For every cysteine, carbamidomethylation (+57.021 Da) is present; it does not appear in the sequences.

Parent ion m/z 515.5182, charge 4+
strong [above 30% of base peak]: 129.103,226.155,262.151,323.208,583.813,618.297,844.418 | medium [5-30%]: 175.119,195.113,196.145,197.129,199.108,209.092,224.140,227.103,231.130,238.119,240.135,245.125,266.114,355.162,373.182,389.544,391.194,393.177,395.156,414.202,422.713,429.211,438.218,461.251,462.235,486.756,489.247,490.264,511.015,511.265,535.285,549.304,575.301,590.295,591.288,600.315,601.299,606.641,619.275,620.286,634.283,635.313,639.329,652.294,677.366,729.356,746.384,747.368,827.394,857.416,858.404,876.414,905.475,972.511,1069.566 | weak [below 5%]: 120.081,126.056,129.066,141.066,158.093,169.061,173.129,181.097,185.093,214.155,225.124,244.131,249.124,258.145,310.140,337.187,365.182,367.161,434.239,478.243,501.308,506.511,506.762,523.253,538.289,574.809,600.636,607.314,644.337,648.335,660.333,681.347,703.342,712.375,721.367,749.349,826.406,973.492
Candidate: [-17.0265]-QLQGPEKEPPKPEQVESR (0.99)
Theoretical neutral mass: 2058.0382 Da
Explained intensity: 66%
Species: Homo sapiens
Precursor neutral mass: 2058.044 Da
Assignments: 583.813: y10^2; 844.418: y7; 262.151: y2; 226.155: int(PK); 323.208: int(PPK); 197.129: a2; 391.194: y3; 490.264: y4; 422.713: y7^2; 535.285: y9^2; 227.103: int(PE); 619.275: b6-NH3; 876.414: b8-NH3; 639.329: y11-H2O^2; 747.368: y6; 486.756: y8^2; 438.218: b8-H2O^2; 511.265: precursor-NH3^4; 1069.566: y9; 601.299: y5-NH3; 511.015: precursor-H2O^4; 240.135: int(EK-H2O); 195.113: int(PP); 389.544: y10^3; 199.108: int(PE-CO); 355.162: int(PEQ); 175.119: y1; 746.384: b7-H2O; 827.394: y7-NH3; 575.301: y10-NH3^2; 393.177: b4-NH3; 972.511: y8; 600.315: y5-H2O; 677.366: int(PPKPEQ); 373.182: y3-H2O; 489.247: b5-H2O; 245.125: y2-NH3; 209.092: int(PE-H2O); 729.356: y6-H2O; 549.304: int(PPKPE); 414.202: y7-NH3^2; 712.375: y12^2; 574.809: y10-H2O^2; 258.145: int(EK); 158.093: y1-NH3; 721.367: b13^2; 365.182: y6-H2O^2; 478.243: y8-NH3^2; 225.124: b2; 826.406: y7-H2O; 648.335: y11^2

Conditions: Derived from Homo sapiens. The peptides come from proteins digested with trypsin. Fragmentation was done with HCD.